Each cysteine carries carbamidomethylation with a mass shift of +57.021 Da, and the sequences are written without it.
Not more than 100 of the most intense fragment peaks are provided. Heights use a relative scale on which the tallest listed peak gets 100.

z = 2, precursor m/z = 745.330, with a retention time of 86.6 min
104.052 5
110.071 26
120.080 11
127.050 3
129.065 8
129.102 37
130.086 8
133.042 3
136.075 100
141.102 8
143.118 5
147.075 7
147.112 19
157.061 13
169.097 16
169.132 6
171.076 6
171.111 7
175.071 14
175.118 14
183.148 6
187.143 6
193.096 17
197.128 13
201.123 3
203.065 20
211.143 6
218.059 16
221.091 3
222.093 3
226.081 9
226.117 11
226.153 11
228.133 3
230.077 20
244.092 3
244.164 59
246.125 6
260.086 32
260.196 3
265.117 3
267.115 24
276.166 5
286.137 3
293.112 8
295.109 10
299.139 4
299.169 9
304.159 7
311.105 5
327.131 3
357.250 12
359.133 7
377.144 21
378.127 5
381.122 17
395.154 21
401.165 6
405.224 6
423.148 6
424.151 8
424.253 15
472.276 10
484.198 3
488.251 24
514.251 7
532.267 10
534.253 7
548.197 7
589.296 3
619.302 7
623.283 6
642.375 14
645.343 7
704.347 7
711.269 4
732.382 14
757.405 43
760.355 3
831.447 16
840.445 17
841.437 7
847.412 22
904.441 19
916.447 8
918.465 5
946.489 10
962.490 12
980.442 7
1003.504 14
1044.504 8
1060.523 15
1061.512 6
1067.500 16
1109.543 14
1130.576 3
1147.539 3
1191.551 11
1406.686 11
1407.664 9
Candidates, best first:
- SDGYYM(+15.99)N(+0.98)GIDLPK, confident
Molecular formula: C65H96N14O24S
Explained intensity: 42%
Organism: Mytilus edulis
Measured neutral mass: 1488.645 Da
Assigned peaks:
104.052  immonium M
129.102  y1-H2O+
130.086  y1-NH3+
136.075  immonium Y
147.112  y1+
175.071  a2+
203.065  b2+
226.153  y2-H2O+
244.164  y2+
260.086  b3+
286.137  int(N(+0.98)GI)
357.250  y3+
395.154  a4+
401.165  int(N(+0.98)GID)
423.148  b4+
472.276  y4+
534.253  y9++
642.375  y6+
757.405  y7+
840.445  y8-CH4SO+
904.441  y8+
1003.504  y9-CH4SO+
1067.500  y9+

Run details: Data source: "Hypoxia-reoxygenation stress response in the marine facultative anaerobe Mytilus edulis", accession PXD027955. Sample: Mytilus edulis. Sample conditions: material: digestive gland mitochondria; extract: phosphoprotein enrichment; treatment: hypoxia-reoxygenation (10 min anoxia, 15 min reoxygenation). Cleavage enzyme: trypsin. Instrument of acquisition: Q Exactive.